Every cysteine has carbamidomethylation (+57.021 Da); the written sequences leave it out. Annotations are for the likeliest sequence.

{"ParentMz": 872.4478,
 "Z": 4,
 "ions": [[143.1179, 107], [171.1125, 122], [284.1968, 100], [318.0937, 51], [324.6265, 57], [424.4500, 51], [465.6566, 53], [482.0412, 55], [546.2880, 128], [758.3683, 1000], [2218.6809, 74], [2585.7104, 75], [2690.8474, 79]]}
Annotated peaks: 546.29 y4 | 758.37 y6 | 171.11 b2 | 284.20 b3 | 143.12 a2
Best match: AVIANAPSSDAHVQQLEQAVATAETLIPDLEER, about even, 60%

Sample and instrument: The sample was prepared from Caenorhabditis elegans. Conditions of this sample: material: whole worm lysate, RNA bait pulldown; time: gravid adult; medium: NGM plates with E. coli HB101. The digest was prepared with trypsin. Acquired on Q Exactive. Processing: isotope clusters collapsed and converted to charge 1; other peaks left as measured.